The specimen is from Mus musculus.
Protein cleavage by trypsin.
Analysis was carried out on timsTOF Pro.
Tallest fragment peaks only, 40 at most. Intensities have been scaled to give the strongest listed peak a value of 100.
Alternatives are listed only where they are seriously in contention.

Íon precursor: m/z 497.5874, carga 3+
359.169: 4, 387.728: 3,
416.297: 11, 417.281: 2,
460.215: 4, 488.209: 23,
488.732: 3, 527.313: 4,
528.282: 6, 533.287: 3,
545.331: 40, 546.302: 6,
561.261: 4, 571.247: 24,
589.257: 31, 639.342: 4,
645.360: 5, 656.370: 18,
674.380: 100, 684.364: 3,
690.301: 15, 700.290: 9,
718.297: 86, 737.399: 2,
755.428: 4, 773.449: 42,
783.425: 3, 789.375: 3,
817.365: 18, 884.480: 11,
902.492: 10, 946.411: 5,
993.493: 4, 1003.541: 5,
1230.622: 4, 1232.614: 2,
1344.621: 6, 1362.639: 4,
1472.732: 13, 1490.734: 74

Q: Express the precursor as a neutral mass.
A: 1489.740 Da, obtained as 3 × (m/z − 1.00728).

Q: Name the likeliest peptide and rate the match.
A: RDSETEVEELRK, 99%

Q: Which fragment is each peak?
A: [(359.169, "b3"), (416.297, "y3"), (460.215, "a4"), (488.209, "b4"), (561.261, "a5"), (571.247, "b5-H2O"), (589.257, "b5"), (656.370, "y5-H2O"), (674.380, "y5"), (690.301, "a6"), (700.290, "b6-H2O"), (718.297, "b6"), (773.449, "y6"), (789.375, "a7"), (817.365, "b7"), (884.480, "y7-H2O"), (902.492, "y7"), (946.411, "b8"), (1003.541, "y8"), (1344.621, "b11"), (1490.734, "p")]

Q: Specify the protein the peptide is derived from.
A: Oxidation resistance protein 1 (Oxr1, Q4KMM3), residues 486 to 497.

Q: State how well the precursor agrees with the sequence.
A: Referenced to the computed m/z of 497.5864, the error is +2.1 ppm.

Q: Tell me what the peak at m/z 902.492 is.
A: At m/z 902.492: y7, corresponding to the last 7 residues (EVEELRK), charge 1+.